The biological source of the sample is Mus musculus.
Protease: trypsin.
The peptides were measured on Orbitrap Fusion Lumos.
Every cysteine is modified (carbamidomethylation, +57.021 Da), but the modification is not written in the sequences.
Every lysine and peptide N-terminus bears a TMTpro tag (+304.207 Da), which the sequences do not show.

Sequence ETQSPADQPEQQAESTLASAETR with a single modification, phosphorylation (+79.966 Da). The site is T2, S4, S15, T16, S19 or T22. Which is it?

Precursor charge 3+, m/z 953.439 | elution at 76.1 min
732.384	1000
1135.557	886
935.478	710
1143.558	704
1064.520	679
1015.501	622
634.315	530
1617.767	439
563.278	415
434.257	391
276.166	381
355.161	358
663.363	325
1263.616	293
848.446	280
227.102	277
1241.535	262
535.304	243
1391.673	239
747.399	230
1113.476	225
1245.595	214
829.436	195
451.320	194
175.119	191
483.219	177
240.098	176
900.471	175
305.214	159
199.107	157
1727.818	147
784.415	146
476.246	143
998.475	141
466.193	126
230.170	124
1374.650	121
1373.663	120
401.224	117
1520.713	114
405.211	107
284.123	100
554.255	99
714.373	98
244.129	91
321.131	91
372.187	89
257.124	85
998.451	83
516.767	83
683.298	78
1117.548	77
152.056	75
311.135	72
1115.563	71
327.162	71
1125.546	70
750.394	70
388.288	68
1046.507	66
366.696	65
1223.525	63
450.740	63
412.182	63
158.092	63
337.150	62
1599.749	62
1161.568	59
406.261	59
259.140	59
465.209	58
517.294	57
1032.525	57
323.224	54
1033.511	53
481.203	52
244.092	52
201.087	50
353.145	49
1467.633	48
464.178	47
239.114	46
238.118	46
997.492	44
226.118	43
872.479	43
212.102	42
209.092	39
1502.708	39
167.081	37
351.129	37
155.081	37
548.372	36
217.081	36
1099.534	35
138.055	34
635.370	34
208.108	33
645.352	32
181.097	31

The modification is located at S4, i.e. ETQS(+79.97)PADQPEQQAESTLASAETR. b2 at 535.304 and b3 at 663.363 can be matched with the modification on S4, but not with it on T2. A modification at S4 accounts for y9 at 935.478, y10 at 1064.520 and y11 at 1135.557, whereas one at S15 does not. The signal assigned to y9 at 935.478, y10 at 1064.520 and y11 at 1135.557 is compatible with S4 and not with T16.

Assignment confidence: 99%
What each peak is:
- 158.092: y1-NH3
- 175.119: y1
- 199.107: internal PE-CO
- 201.087: internal AE
- 209.092: internal PE-H2O
- 217.081: internal ES
- 226.118: internal QP
- 227.102: internal PE
- 244.092: internal DQ
- 257.124: internal QQ
- 259.140: y2-NH3
- 276.166: y2
- 284.123: internal PAD
- 305.214: tag ion
- 337.150: internal QPE-H2O
- 355.161: internal QPE
- 405.211: y3
- 406.261: a1
- 412.182: internal PADQ
- 434.257: b1
- 476.246: y4
- 483.219: internal QPEQ
- 517.294: b2-H2O
- 535.304: b2
- 554.255: internal PEQQA
- 563.278: y5
- 634.315: y6
- 635.370: a3
- 645.352: b3-H2O
- 663.363: b3
- 683.298: internal PEQQAE
- 732.384: b4-H3PO4
- 747.399: y7
- 829.436: b5-H3PO4
- 848.446: y8
- 900.471: b6-H3PO4
- 935.478: y9
- 998.451: b6
- 1015.501: b7-H3PO4
- 1046.507: y10-H2O
- 1064.520: y10
- 1113.476: b7
- 1117.548: y11-H2O
- 1135.557: y11
- 1143.558: b8-H3PO4
- 1223.525: b8-H2O
- 1241.535: b8
- 1245.595: y12-H2O
- 1263.616: y12
- 1373.663: y13-H2O
- 1374.650: y13-NH3
- 1391.673: y13
- 1467.633: b10
- 1502.708: y14-H2O
- 1520.713: y14
- 1599.749: y15-H2O
- 1617.767: y15
- 1727.818: y16-H2O